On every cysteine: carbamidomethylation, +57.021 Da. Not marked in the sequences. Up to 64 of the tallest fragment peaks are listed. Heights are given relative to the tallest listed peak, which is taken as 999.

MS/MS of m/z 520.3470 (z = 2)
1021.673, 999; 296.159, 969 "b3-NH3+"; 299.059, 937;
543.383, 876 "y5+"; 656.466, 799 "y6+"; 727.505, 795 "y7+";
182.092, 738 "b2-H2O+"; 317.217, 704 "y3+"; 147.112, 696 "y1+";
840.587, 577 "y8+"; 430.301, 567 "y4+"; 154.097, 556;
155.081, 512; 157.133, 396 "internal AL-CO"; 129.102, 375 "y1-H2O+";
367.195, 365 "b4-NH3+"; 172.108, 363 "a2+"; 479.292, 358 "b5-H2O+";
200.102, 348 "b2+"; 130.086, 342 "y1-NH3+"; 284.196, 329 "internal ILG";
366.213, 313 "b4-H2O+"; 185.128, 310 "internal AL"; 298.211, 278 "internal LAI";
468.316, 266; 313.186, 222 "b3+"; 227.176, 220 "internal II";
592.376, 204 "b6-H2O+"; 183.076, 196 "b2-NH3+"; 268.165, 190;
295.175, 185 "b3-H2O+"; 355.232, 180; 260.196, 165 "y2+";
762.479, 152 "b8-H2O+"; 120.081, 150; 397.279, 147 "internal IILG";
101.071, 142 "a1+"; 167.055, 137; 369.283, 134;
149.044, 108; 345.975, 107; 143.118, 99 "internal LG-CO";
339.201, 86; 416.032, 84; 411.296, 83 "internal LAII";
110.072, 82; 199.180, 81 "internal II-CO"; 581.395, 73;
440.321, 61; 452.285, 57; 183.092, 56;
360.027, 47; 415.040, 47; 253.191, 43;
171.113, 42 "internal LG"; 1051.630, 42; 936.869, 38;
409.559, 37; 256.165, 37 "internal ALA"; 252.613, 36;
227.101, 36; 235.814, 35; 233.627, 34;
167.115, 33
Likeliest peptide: QALAIILGIK (prob. 0.99)
Theoretical neutral mass: 1038.6801 Da
Mass error: -0.6 ppm
Cleavages seen: 8 of 9
Neutral mass: 1038.679 Da
Peptide ends: one end was not made by the enzyme

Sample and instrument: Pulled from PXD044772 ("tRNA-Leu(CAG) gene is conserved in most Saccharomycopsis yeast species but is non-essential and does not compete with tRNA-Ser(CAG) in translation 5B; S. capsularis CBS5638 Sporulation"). The sample under study is from Saccharomycopsis capsularis. Conditions of this sample: strain: CBS5638; material: cells; treatment: sporulation; time: 24 days; medium: YM agar. The enzyme used for digestion was trypsin. The measurements were made on Q Exactive. The software merged each recognised isotope cluster into one peak at charge 1.